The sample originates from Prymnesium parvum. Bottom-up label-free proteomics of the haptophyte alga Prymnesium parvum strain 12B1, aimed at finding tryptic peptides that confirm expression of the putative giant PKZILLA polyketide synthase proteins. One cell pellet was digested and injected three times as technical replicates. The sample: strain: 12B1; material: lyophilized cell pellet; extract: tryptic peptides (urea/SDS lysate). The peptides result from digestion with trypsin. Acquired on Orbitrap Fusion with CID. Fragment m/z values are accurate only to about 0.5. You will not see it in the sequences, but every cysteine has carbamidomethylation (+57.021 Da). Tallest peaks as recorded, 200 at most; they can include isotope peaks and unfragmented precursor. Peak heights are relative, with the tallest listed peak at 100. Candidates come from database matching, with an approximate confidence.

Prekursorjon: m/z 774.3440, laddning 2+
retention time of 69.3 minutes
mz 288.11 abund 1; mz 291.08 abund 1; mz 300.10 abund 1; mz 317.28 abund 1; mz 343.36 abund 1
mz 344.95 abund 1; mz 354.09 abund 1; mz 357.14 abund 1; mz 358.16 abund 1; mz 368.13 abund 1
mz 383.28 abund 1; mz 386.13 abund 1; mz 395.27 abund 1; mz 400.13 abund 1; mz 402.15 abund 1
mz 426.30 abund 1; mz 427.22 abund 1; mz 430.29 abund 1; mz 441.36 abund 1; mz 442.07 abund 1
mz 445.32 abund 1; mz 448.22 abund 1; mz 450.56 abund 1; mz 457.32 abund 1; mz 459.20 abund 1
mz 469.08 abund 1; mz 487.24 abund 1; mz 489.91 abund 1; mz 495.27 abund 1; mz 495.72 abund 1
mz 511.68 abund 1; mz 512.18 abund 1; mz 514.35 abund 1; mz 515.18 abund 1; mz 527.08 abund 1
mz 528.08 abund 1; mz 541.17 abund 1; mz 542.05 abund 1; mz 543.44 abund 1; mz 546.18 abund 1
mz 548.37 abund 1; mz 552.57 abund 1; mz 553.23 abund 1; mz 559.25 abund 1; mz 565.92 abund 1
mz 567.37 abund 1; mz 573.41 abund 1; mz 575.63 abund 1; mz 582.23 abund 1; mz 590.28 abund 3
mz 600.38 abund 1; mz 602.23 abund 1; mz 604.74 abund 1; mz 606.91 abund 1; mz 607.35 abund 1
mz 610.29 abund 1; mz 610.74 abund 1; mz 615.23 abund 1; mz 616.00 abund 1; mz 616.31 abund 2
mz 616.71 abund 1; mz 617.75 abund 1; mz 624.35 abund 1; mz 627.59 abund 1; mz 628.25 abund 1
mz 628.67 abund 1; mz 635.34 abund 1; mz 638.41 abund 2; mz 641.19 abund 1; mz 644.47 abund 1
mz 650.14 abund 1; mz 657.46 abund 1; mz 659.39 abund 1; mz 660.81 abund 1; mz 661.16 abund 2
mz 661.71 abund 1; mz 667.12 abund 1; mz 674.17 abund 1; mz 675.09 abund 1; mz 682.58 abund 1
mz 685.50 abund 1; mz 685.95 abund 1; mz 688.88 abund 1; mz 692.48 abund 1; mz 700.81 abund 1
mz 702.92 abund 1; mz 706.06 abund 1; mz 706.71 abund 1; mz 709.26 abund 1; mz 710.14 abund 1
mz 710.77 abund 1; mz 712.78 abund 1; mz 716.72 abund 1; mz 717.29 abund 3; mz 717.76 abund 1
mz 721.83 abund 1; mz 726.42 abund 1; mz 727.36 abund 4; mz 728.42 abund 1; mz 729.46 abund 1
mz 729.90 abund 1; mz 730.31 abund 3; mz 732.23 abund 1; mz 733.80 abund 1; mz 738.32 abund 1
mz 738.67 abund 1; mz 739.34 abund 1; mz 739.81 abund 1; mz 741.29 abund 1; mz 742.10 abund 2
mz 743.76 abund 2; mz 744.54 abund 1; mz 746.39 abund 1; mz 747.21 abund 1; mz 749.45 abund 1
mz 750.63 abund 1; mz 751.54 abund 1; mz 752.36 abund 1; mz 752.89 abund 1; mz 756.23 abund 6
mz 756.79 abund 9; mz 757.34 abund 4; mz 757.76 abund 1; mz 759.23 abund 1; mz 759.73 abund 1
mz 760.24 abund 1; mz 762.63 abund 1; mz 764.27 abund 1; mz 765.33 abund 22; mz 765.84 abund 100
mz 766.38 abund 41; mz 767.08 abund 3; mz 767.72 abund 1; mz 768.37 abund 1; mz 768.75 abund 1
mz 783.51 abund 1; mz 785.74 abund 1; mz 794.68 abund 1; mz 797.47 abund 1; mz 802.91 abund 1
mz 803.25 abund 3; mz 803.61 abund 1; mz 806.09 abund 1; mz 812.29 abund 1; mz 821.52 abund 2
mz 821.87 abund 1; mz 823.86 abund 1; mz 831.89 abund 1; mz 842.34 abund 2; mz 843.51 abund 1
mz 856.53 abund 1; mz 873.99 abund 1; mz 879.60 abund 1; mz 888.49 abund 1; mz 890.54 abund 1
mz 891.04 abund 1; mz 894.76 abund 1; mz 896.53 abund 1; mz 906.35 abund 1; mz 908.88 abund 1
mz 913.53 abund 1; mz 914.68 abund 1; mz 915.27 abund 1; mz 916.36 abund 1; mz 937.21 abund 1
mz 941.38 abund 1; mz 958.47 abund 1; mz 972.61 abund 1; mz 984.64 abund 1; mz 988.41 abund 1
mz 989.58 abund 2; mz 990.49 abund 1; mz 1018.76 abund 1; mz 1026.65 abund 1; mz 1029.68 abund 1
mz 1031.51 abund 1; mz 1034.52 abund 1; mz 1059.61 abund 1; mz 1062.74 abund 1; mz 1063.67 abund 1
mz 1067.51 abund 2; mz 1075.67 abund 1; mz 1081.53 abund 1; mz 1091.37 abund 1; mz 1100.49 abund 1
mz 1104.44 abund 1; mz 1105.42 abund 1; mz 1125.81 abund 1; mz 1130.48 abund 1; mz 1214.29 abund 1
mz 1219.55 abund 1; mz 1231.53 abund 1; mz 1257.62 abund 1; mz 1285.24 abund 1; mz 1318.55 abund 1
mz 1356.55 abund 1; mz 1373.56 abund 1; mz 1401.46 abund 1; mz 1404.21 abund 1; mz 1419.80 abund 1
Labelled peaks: [(590.28, "y5+"), (727.36, "y6+"), (803.25, "b7-H2O+"), (765.33, "precursor-H2O++"), (728.42, "y6+ M+1")]
Match: QSLDDFDHCLAAR
Match confidence: firm, 99%
Modified residues: only the fixed ones
Elemental formula: C64H98N20O23S
Precursor mass error: -6.5 ppm
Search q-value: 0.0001
Organism: Prymnesium parvum
Residues the ladder does not order: Q1-D7, C9-R13